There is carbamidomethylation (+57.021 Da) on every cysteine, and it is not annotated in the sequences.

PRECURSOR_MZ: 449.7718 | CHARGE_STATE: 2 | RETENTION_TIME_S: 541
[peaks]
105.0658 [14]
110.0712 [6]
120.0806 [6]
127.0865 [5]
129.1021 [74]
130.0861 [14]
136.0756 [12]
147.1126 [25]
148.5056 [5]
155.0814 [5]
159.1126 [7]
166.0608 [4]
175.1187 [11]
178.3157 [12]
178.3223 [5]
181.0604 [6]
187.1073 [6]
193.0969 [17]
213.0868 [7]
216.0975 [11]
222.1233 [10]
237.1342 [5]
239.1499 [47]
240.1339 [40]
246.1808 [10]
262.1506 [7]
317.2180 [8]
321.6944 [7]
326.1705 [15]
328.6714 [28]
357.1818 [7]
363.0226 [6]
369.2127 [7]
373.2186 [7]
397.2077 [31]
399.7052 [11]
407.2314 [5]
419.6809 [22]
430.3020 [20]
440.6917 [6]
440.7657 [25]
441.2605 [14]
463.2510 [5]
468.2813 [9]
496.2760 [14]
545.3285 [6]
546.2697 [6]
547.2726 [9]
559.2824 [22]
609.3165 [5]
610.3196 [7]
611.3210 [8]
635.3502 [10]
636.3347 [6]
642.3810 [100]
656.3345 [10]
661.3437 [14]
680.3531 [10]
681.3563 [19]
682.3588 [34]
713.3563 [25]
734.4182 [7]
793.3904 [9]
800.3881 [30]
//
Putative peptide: QKPDLAVK - almost certain
PTMs: none | Precursor error: +0.8 ppm | Cleavages seen: 6 of 7 | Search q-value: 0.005
Peak annotations:
* 642.38 = y6
* 129.10 = y1-18
* 239.15 = b2-18
* 240.13 = b2-17
* 397.21 = int(PDLA)
* 147.11 = y1
* 440.77 = p-18(2+)
* 430.30 = y4
* 326.17 = int(PDL)
* 496.28 = int(PDLAV)
* 441.26 = p-17(2+)
* 130.09 = y1-17
* 246.18 = y2
* 635.35 = b6-18
* 317.22 = y3
* 734.42 = b7-18
* 321.69 = y6(2+)
* 636.33 = b6-17
* 545.33 = y5
Another precursor seems to contribute: VSGPGETPR, charge 2, m/z 450.23; its peaks: y1 175.12, b2 187.11, y3 373.22, y5 559.28, y6 656.33, y7 713.36, y8 800.39

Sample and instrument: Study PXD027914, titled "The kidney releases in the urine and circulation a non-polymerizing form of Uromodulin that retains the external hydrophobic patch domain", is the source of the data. Sample conditions: organism: Homo sapiens; method: Orbitrap Fusion Lumos, trypsin digest, EThcD. The protein sample was treated with trypsin for digestion. Acquired with HCD fragmentation.